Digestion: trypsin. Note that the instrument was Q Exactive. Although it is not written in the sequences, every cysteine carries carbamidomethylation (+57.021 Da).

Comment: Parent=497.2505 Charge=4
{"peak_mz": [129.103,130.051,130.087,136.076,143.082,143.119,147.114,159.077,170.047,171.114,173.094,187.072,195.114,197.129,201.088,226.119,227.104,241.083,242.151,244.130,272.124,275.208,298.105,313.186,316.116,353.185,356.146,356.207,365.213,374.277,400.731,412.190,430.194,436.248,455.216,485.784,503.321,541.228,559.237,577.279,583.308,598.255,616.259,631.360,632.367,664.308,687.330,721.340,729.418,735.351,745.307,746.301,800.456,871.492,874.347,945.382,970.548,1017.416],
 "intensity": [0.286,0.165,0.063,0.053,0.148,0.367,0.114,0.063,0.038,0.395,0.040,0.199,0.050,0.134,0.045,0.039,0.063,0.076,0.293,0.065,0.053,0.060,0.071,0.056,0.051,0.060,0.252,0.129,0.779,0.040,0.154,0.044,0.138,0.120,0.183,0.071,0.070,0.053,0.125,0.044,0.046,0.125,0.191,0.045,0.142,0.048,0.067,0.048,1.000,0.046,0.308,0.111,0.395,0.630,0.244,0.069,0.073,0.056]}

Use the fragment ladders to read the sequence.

Taking the precursor at m/z 497.2505 with its charge of 4+, we get a neutral mass of 1984.973 Da.

In the y series, reading runs from the C-terminus and begins at water plus a proton (19.018):
y1 147.114: +128.096 = K
y2 275.208: +128.094 = K
y3 374.277: +99.069 = V
y4 503.321: +129.044 = E
y5 632.367: +129.046 = E
y6 729.418: +97.051 = P
y7 800.456: +71.038 = A
y8 871.492: +71.036 = A
Beyond the last y ion, up to the whole peptide (MH+): 1114.49 = unidentified residues

b ladder as read from the N-terminus, with a proton (1.007) as the base:
b2 244.130: +243.123 = possibly D + K, or R + S
b ion 430.194: +186.064 = possibly W, or A + D, or E + G
b ion 559.237: +129.043 = E
b ion 616.259: +57.022 = G
b ion 745.307: +129.048 = E
b ion 874.347: +129.040 = E
b ion 945.382: +71.035 = A

Between the cleavages of b 945.382 and y 871.492, by the precursor mass: 170.11 = possibly A + V, or G + L/I

Result: {243.123}{186.064}EGEEA{170.11}AAPEEVKK, incomplete where a mass is shown.

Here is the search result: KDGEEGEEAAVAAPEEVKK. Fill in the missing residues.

- KD: calculated 243.122, observed 243.123
- GE: calculated 186.064, observed 186.064
- AV: calculated 170.106, observed 170.11
Total: 1984.959 Da calculated, 1984.973 Da from the precursor.

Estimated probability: 0.99
Peak assignments:
y1-H2O: 129.103
y1-NH3: 130.087
int. AA: 143.082
int. AV-CO: 143.119
y1: 147.114
int. GE-CO: 159.077
int. AV: 171.114
int. EA-CO: 173.094
int. GE: 187.072
int. EA: 201.088
b2-H2O: 226.119
b2-NH3: 227.104
int. AAV: 242.151
b2: 244.130
int. EAA: 272.124
y2: 275.208
int. GEE-H2O: 298.105
int. AAVA: 313.186
int. GEE: 316.116
int. PEE: 356.146
y6-H2O^2+: 356.207
y6^2+: 365.213
y3: 374.277
y7^2+: 400.731
b4-H2O: 412.190
b4: 430.194
y8^2+: 436.248
int. PEEV: 455.216
y9^2+: 485.784
y4: 503.321
b5-H2O: 541.228
b5: 559.237
int. PEEVK: 583.308
b6-H2O: 598.255
b6: 616.259
y5: 632.367
y6: 729.418
b7: 745.307
y7: 800.456
y8: 871.492
b8: 874.347
b9: 945.382